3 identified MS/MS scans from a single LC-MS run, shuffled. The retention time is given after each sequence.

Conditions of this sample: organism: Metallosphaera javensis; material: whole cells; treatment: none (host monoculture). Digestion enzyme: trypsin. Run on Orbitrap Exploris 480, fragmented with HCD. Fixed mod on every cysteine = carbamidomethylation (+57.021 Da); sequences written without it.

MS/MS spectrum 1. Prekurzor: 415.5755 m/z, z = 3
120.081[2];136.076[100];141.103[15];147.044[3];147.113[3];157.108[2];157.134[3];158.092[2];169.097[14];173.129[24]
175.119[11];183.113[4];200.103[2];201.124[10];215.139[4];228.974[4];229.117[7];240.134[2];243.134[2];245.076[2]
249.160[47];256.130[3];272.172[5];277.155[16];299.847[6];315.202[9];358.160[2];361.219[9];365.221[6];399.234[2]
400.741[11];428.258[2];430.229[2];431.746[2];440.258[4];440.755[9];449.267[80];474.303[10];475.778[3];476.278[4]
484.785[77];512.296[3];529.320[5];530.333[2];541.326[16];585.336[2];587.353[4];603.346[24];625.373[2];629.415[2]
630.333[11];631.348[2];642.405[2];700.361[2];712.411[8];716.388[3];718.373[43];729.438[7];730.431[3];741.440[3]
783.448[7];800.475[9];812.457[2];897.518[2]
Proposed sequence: YLAPASITRPR (confident, 99%)
What each peak is: imm. Y (136.076); y8++ (449.267); y9++ (484.785); a2 (249.160); SI-CO internal (173.129); y10++ (541.326); b2 (277.155); AP-CO internal (141.103); AP internal (169.097); y1 (175.119); y7++ (400.741); SI internal (201.124); y7 (800.475); y8-NH3++ (440.755); y10+++ (361.219); y6-NH3 (712.411); y7-NH3 (783.448); y6 (729.438); y8+++ (299.847); y6++ (365.221); y2 (272.172); y4 (529.320); IT internal (215.139); SI-H2O internal (183.113); y9-H2O++ isotope (476.278); y8-H2O++ (440.258); y4-NH3 (512.296); y9-H2O++ (475.778); PAS internal (256.130); y8 (897.518); y1-NH3 (158.092); y5 (642.405); APA internal (240.134); y5-NH3 (625.373); y1-H2O (157.108)
Recorded at 28.4 min

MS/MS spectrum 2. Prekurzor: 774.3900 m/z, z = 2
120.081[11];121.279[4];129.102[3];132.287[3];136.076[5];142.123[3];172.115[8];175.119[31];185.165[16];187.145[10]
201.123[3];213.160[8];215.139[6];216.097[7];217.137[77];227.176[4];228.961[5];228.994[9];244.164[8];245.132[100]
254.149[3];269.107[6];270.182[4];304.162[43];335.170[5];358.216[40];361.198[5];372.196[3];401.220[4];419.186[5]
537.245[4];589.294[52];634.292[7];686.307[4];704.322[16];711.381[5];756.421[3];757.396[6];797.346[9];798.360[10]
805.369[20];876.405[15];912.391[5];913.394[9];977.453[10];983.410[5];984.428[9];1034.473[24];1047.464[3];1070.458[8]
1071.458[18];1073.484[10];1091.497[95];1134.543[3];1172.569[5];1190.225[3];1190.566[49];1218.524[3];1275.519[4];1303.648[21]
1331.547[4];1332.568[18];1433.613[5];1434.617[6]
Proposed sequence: MIIVGGTATN[Deamidated]GIDER (confident, 99%)
What each peak is: b2 (245.132); y11 (1091.497); a2 (217.137); y5 (589.294); y12 (1190.566); y2 (304.162); b3 (358.216); y1 (175.119); y10 (1034.473); y13 (1303.648); y7 (805.369); IV-CO internal (185.165); y6 (704.322); y8 (876.405); y9 (977.453); y11-H2O (1073.484); IV internal (213.160); GGT internal (216.097); y3 (419.186); II internal (227.176); IVG internal (270.182); y11-H2O++ (537.245); y6-H2O (686.307)
Recorded at 48.3 min

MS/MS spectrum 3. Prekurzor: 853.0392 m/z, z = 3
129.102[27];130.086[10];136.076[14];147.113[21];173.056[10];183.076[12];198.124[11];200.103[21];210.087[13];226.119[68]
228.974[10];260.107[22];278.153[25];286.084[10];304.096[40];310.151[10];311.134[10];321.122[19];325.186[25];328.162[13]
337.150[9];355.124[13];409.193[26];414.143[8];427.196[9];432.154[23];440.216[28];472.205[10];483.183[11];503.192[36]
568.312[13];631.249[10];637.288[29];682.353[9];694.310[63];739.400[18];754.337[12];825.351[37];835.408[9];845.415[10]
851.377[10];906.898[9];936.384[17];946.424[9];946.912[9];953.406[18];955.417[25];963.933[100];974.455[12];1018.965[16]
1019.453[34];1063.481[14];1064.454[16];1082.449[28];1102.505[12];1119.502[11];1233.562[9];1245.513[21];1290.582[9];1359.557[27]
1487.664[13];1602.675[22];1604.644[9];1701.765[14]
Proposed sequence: N[Deamidated]GMQAQPQVDKNYEQMGPMMMK (confident, 98%)
What each peak is: y16++ (963.933); QP internal (226.119); y6 (694.310); b3 (304.096); y7 (825.351); b5 (503.192); y17-NH3++ (1019.453); y5 (637.288); y9 (1082.449); PQVD internal (440.216); y11 (1359.557); y1-H2O (129.102); y3 (409.193); PQV internal (325.186); y2 (278.153); b4 (432.154); y13 (1602.675); MQ internal (260.107); y1 (147.113); y10 (1245.513); QA internal (200.103); y8 (953.406); y8-NH3 (936.384); y17-H2O++ (1018.965); imm. Y (136.076); y18++ (1063.481); y12 (1487.664); QAQ internal (328.162); PQVDK internal (568.312); QP-CO internal (198.124); b6 (631.249); y14++ (851.377); y1-NH3 (130.086); b2 (173.056); b3-H2O (286.084); PQVDKN internal (682.353); y15-NH3++ (906.898); b4-H2O (414.143)
Recorded at 49.3 min